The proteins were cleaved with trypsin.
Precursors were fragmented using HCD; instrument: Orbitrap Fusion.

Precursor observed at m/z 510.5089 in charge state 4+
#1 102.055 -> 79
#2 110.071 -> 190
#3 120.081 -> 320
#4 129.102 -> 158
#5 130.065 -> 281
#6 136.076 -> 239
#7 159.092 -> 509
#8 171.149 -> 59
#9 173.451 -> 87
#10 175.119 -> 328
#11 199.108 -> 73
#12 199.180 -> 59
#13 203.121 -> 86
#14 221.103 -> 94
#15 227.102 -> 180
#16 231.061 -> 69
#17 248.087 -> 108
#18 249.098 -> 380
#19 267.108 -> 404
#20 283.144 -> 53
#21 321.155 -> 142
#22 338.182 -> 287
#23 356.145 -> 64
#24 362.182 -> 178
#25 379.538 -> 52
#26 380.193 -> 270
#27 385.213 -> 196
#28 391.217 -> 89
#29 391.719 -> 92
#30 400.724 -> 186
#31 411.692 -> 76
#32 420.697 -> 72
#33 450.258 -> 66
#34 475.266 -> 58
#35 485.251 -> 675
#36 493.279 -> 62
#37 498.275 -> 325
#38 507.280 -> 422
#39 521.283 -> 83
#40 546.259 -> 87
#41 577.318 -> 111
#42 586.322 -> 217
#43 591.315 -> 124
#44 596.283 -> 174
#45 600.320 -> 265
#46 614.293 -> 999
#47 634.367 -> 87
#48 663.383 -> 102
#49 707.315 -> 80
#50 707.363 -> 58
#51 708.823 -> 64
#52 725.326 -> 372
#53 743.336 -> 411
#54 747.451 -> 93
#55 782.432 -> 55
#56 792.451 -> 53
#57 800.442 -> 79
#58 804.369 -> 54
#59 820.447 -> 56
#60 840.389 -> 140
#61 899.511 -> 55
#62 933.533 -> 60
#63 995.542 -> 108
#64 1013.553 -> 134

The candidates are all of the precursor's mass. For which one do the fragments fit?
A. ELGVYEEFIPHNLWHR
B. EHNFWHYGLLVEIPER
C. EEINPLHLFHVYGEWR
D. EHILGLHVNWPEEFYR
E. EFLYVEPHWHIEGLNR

Final answer: D, EHILGLHVNWPEEFYR.

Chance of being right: 0.99
Marked peaks:
a1+ 102.055
immonium H 110.071
immonium F 120.081
immonium Y 136.076
immonium W 159.092
y1+ 175.119
PE-CO internal 199.108
PE internal 227.102
b2-H2O+ 249.098
b2+ 267.108
y2-NH3+ 321.155
y2+ 338.182
PEE internal 356.145
b3-H2O+ 362.182
b3+ 380.193
b7-H2O++ 391.719
b7++ 400.724
y6-H2O++ 411.692
y6++ 420.697
b8++ 450.258
b4-H2O+ 475.266
y3+ 485.251
b4+ 493.279
b9-H2O++ 498.275
b9++ 507.280
b10-H2O++ 591.315
y4-H2O+ 596.283
b10++ 600.320
y4+ 614.293
b6+ 663.383
y5-H2O+ 725.326
y5+ 743.336
b7-H2O+ 782.432
b7+ 800.442
y6+ 840.389
b8+ 899.511
b9-H2O+ 995.542
b9+ 1013.553